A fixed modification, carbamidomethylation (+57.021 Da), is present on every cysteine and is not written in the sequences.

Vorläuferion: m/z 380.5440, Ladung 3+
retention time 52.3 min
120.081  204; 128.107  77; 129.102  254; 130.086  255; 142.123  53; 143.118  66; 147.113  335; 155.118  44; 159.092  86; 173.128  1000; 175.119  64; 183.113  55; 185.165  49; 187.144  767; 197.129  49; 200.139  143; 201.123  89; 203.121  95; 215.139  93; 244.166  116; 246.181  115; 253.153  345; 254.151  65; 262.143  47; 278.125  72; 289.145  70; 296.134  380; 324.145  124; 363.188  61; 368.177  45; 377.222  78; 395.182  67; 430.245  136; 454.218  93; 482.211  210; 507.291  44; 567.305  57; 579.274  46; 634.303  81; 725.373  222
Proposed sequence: SLTLSAHWPK
Assignment confidence: 0.99
PTMs: none
Formula: C53H82N14O14
Precursor mass error: -2.9 ppm
Cleavages seen: 6 of 9
Protein match: Mucin-2 (Fcgbpl1, E9PVG8)
Measured neutral mass: 1138.610 Da
Order taken from the database: S1-L2, T3-L4, S5-A6
Explained peaks: {"147.11": "y1", "244.17": "y2", "430.25": "y3", "567.31": "y4", "725.37": "y6", "363.19": "y6++", "201.12": "b2", "129.10": "y1-H2O", "130.09": "y1-NH3", "183.11": "b2-H2O", "173.13": "a2", "278.13": "SAH-H2O internal", "296.13": "SAH internal", "395.18": "AHW internal", "482.21": "SAHW internal", "159.09": "imm W"}

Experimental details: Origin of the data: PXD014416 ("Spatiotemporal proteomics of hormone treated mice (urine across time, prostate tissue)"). Derived from Mus musculus. Conditions of this sample: material: prostate; treatment: untreated; time: 8 weeks. Proteolytic enzyme: trypsin. These are HCD spectra acquired on Q Exactive.